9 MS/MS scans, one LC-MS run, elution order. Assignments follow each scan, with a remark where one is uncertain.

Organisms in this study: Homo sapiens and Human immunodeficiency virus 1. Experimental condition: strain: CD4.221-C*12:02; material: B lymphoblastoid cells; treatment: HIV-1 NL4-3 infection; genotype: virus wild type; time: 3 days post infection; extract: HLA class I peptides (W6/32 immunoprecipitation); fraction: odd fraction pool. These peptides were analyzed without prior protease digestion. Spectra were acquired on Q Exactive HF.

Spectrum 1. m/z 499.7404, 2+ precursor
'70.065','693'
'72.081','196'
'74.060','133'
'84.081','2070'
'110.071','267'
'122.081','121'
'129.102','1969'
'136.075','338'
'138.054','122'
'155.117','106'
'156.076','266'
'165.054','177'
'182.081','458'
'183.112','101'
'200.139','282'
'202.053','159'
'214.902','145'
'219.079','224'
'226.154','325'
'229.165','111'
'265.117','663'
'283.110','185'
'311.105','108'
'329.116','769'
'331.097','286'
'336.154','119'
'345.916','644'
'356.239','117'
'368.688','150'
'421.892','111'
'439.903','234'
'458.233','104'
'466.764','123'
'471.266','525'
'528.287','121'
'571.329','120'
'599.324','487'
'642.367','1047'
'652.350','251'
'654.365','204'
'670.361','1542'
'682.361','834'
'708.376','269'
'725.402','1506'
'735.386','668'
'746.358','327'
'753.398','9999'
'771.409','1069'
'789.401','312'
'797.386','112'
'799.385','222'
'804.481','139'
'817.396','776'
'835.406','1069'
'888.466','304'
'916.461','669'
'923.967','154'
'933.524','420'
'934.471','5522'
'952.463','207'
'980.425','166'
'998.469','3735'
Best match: RAKDGAAM(ox)Y
Estimated probability: 90%
Competing matches: none
Modified residues: oxidation on M8
Chemical formula: C41H67N13O14S
Error: +1.1 ppm
Labelled peaks:
- 182.081: y1
- 329.116: y2
- 356.239: b3
- 471.266: b4
- 528.287: b5
- 599.324: b6
- 670.361: b7
- 817.396: b8
- 265.117: y2-CH4SO
- 311.105: y2-H2O
- 336.154: y3-CH4SO
- 652.350: b7-H2O
- 753.398: b8-CH4SO
- 799.385: b8-H2O
- 571.329: a6
- 642.367: a7
- 789.401: a8
- 998.469: p
- 84.081: imm K-NH3
- 136.075: imm Y

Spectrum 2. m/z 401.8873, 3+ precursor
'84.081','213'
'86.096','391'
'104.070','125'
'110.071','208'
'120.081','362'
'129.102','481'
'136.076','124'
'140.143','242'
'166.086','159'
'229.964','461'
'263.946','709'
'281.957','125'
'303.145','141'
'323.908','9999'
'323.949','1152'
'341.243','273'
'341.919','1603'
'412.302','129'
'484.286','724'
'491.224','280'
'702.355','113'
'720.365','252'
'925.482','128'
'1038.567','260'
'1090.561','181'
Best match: IVRDTKTSHF
Estimated probability: 99%
Competing matches: none
Modified residues: none
Chemical formula: C53H86N16O16
Error: -0.6 ppm
Labelled peaks:
- 166.086: y1
- 303.145: y2
- 491.224: y4
- 720.365: y6
- 1090.561: y9
- 484.286: b4
- 1038.567: b9
- 702.355: y6-H2O
- 84.081: imm K-NH3
- 86.096: imm L/I
- 110.071: imm H
- 120.081: imm F

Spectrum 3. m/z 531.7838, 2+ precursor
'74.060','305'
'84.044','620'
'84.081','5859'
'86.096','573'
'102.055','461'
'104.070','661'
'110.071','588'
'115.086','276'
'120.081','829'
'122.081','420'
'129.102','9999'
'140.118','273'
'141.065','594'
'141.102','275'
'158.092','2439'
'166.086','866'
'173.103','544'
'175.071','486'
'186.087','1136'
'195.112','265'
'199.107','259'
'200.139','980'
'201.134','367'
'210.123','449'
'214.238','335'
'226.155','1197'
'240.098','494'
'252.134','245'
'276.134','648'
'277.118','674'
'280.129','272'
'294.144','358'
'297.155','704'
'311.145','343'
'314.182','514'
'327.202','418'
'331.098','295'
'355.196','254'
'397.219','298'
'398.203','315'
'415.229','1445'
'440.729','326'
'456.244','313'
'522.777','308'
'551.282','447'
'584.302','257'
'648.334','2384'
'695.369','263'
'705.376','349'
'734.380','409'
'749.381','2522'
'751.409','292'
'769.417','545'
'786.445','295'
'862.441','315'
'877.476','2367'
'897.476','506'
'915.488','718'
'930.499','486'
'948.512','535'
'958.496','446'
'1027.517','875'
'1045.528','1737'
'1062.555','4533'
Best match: NAKTPKEQF
Estimated probability: 99%
Competing matches: none
Modified residues: none
Chemical formula: C47H75N13O15
Error: +2.3 ppm
Labelled peaks:
- 166.086: y1
- 294.144: y2
- 551.282: y4
- 648.334: y5
- 749.381: y6
- 877.476: y7
- 948.512: y8
- 186.087: b2
- 314.182: b3
- 415.229: b4
- 769.417: b7
- 897.476: b8
- 276.134: y2-H2O
- 277.118: y2-NH3
- 930.499: y8-H2O
- 297.155: b3-NH3
- 397.219: b4-H2O
- 398.203: b4-NH3
- 751.409: b7-H2O
- 440.729: b8-NH3^2+
- 158.092: a2
- 522.777: p-H2O^2+
- 1062.555: p
- 327.202: int KTP
- 355.196: int PKE
- 456.244: int TPKE
- 74.060: imm T
- 84.044: imm E-H2O
- 84.081: imm K-NH3
- 102.055: imm E
- 120.081: imm F

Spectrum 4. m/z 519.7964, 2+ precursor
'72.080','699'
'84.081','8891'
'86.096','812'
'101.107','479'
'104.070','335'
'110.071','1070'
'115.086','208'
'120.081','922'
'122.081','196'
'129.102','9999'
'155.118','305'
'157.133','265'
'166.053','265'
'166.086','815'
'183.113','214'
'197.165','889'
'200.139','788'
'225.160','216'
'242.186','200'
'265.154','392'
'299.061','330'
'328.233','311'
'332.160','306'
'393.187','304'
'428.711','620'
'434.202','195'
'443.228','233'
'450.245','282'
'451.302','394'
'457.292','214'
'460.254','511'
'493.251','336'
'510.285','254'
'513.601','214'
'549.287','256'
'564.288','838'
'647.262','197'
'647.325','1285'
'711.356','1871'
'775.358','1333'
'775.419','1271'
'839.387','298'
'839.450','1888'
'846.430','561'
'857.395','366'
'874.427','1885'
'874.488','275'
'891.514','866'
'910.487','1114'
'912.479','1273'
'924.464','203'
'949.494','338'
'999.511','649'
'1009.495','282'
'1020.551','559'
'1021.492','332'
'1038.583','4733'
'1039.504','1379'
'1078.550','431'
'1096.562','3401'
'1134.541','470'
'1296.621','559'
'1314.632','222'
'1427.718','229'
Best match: KAKFAGRNF
Estimated probability: 99%
Competing matches: none
Modified residues: none
Chemical formula: C48H75N15O11
Error: +1.2 ppm
Labelled peaks:
- 166.086: y1
- 493.251: y4
- 564.288: y5
- 711.356: y6
- 839.450: y7
- 910.487: y8
- 200.139: b2
- 328.233: b3
- 183.113: b2-NH3
- 457.292: b4-H2O
- 101.107: a1
- 1038.583: p
- 84.081: imm K-NH3
- 120.081: imm F

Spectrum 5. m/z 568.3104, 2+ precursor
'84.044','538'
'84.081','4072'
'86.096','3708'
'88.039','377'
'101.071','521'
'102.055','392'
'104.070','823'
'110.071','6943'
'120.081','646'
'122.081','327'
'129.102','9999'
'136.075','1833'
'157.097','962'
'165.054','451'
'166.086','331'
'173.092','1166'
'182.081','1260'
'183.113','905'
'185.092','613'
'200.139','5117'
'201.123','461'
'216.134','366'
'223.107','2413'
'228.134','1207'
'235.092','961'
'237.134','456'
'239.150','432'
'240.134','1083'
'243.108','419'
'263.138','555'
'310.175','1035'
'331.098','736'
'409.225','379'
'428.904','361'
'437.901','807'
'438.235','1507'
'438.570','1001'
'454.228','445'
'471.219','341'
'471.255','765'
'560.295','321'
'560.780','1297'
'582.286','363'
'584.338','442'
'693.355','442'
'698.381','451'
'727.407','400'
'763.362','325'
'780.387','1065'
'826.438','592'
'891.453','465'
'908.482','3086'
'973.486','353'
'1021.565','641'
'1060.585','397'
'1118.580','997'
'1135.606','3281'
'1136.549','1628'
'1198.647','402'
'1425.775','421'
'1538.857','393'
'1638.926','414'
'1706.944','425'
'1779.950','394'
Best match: NLKDLNQKY
Estimated probability: 99%
Competing matches: none
Modified residues: none
Chemical formula: C50H82N14O16
Error: +2.6 ppm
Labelled peaks:
- 182.081: y1
- 310.175: y2
- 438.235: y3
- 780.387: y6
- 908.482: y7
- 1021.565: y8
- 228.134: b2
- 471.255: b4
- 584.338: b5
- 698.381: b6
- 826.438: b7
- 763.362: y6-NH3
- 891.453: y7-NH3
- 454.228: b4-NH3
- 200.139: a2
- 1135.606: p
- 471.219: int DLNQ
- 84.044: imm Q-NH3
- 84.081: imm K-NH3
- 86.096: imm L/I
- 88.039: imm D
- 101.071: imm Q
- 136.075: imm Y

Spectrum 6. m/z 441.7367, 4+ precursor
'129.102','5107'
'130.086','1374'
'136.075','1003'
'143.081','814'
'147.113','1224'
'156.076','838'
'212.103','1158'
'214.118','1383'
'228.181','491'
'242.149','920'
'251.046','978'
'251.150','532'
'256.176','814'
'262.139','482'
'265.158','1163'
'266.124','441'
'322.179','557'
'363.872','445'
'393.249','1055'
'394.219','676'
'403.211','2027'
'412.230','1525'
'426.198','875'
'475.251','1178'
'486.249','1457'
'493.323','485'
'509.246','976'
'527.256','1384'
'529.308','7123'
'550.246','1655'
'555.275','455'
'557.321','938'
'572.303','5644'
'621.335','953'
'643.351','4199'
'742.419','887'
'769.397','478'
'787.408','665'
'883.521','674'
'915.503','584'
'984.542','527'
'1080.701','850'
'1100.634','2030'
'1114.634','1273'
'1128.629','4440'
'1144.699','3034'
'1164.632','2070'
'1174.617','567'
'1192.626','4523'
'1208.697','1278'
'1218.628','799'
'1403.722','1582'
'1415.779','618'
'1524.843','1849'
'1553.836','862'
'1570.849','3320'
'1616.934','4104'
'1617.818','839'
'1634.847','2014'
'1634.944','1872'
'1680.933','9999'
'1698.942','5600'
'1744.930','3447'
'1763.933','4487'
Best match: VRFM(ox)TKIYHPNVDK
Estimated probability: 90%
Competing matches: none
Modified residues: oxidation on M4
Chemical formula: C80H126N22O21S
Error: -0.7 ppm
Labelled peaks:
- 147.113: y1
- 262.139: y2
- 475.251: y4
- 572.303: y5
- 256.176: b2
- 1192.626: b9
- 1403.722: b11
- 1617.818: b13
- 129.102: y1-H2O
- 130.086: y1-NH3
- 555.275: y5-NH3
- 1128.629: b9-CH4SO
- 1174.617: b9-H2O
- 228.181: a2
- 1164.632: a9
- 1763.933: p
- 136.075: imm Y

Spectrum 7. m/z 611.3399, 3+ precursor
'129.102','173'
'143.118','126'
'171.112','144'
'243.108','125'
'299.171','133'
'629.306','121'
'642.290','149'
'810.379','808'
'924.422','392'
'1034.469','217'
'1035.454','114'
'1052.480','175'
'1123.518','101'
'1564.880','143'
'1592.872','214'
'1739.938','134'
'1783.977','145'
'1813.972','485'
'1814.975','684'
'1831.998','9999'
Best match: (ac)-SRQVVRSSKFRHVFG
Estimated probability: 60%
Competing matches: none
Labelled peaks:
- 1592.872: b13-NH3
- 1739.938: b14-NH3
- 1831.998: p
Likely co-fragmented peptide: VAQNPANMSKY (2+, m/z 611.80): b2 171.112, b3 299.171, y5 642.290, y7 810.379, y8 924.422, y9 1052.480, y10 1123.518

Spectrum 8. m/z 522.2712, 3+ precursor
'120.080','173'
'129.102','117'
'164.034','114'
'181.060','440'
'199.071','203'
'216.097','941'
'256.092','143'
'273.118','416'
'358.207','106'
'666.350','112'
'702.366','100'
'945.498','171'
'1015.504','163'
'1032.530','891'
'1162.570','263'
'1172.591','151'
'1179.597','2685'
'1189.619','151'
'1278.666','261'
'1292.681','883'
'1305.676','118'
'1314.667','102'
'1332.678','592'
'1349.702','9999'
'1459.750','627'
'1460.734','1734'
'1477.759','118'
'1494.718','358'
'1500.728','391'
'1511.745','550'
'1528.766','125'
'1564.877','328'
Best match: SQGIFSSRTFHRAA
Estimated probability: 99%
Competing matches: none
Modified residues: none
Chemical formula: C68H105N23O20
Error: +0.7 ppm
Labelled peaks:
- 702.366: y6
- 945.498: y8
- 1032.530: y9
- 1179.597: y10
- 1292.681: y11
- 1349.702: y12
- 1477.759: y13
- 216.097: b2
- 273.118: b3
- 1015.504: y9-NH3
- 1162.570: y10-NH3
- 1332.678: y12-NH3
- 666.350: y12-H2O^2+
- 1459.750: y13-H2O
- 1460.734: y13-NH3
- 199.071: b2-NH3
- 256.092: b3-NH3
- 120.080: imm F

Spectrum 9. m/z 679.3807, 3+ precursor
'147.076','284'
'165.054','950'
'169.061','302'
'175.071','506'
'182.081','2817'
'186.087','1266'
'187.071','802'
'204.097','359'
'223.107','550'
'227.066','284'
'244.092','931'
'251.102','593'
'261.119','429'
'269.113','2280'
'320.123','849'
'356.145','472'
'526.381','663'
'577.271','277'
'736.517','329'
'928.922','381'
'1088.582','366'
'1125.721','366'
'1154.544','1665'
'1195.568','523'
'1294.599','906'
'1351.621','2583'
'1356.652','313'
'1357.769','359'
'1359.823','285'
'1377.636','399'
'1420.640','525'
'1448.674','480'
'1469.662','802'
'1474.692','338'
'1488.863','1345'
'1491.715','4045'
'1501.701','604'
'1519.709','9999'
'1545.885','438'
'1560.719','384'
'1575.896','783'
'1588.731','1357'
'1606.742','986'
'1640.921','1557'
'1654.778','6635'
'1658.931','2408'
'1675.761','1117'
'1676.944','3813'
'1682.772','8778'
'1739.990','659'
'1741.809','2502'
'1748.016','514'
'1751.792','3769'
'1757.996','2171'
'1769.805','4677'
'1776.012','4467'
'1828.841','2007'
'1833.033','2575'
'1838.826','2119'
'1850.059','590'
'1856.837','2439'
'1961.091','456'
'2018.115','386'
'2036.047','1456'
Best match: KRLKPLFNKSFESTVGQG
Estimated probability: 99%
Competing matches: none
Modified residues: none
Chemical formula: C92H150N26O26
Error: -0.6 ppm
Labelled peaks:
- 204.097: y2
- 261.119: y3
- 577.271: y11^2+
- 526.381: b4
- 736.517: b6
- 1125.721: b9
- 1359.823: b11
- 1488.863: b12
- 1575.896: b13
- 1676.944: b14
- 1776.012: b15
- 1833.033: b16
- 1961.091: b17
- 186.087: y2-H2O
- 187.071: y2-NH3
- 244.092: y3-NH3
- 1658.931: b14-H2O
- 1757.996: b15-H2O
- 1748.016: a15